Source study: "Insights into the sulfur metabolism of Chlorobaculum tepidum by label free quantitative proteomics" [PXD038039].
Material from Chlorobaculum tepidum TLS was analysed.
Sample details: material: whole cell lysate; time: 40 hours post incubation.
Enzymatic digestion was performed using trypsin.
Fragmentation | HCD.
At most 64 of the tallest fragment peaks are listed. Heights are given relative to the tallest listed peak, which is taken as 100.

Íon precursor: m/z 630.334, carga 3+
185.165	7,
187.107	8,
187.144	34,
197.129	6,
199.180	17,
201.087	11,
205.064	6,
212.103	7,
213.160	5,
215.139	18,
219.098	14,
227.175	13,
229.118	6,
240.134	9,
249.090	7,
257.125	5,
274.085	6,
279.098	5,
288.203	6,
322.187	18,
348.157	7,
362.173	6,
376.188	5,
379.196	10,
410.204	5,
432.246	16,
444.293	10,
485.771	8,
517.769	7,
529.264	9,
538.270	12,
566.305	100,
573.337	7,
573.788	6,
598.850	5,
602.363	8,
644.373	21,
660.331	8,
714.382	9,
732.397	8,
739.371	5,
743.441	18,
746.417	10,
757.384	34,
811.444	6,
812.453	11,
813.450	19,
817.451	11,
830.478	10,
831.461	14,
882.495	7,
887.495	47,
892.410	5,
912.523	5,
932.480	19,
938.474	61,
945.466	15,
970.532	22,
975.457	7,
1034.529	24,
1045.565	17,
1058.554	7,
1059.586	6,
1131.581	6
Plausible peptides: {"EKVDFIVLSTPNNPTSK": "90%"}
Elemental formula: C84H137N21O28
Backbone bonds with an ion: 6 of 16
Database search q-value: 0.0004
From protein: Histidinol-phosphate aminotransferase (hisC, Q8KD01)
Position in protein: 144-160
Organism: Chlorobaculum tepidum
Precursor neutral mass: 1887.980 Da
Stretches of unproven order: E1-I6, S9-T10, P14-K17
Fragment matches: 432.246 y4, 660.331 y6, 757.384 y7, 379.196 y7++, 945.466 y9, 1058.554 y10, 732.397 b6, 831.461 b7, 529.264 y5-NH3, 739.371 y7-H2O, 240.134 b2-H2O, 714.382 b6-H2O, 813.450 b7-H2O